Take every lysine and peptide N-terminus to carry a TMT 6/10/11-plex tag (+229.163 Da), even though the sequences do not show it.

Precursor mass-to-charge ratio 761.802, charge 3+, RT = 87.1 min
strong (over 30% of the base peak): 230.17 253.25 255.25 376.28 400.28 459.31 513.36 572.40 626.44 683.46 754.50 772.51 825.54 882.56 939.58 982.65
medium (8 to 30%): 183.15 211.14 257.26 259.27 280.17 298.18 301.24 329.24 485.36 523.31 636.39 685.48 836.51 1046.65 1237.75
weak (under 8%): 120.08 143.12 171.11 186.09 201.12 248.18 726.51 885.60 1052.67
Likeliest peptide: VAILGAAGGIGQPLSLLM(ox)K
Confidence: 0.99
Formula: C98[13C]8H185N23[15N]2O27S; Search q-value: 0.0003; Species: Pisum sativum; Measured neutral mass: 2282.384 Da
Interpreted peaks: 143.12 is internal LG-CO; 171.11 is internal LG; 183.15 is internal PL-CO; 186.09 is internal GQ; 201.12 is internal LS; 211.14 is internal PL; 230.17 is whole tag; 280.17 is internal PLS-H2O; 298.18 is internal PLS; 301.24 is a1; 329.24 is b1; 376.28 is y1; 400.28 is b2; 459.31 is y2-CH4SO; 485.36 is a3; 513.36 is b3; 523.31 is y2; 572.40 is y3-CH4SO; 626.44 is b4; 636.39 is y3; 683.46 is b5; 685.48 is y4-CH4SO; 726.51 is a6; 754.50 is b6; 772.51 is y5-CH4SO; 825.54 is b7; 836.51 is y5; 882.56 is b8; 885.60 is y6-CH4SO; 939.58 is b9; 982.65 is y7-CH4SO; 1046.65 is y7; 1052.67 is b10; 1237.75 is b12

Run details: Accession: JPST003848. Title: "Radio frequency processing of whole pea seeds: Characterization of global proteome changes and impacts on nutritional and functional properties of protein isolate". Sample organism: Lathyrus oleraceus subsp. oleraceus. Experimental condition: material: seed protein isolate. Peptides were generated by digestion with trypsin. The spectra were recorded on Q Exactive.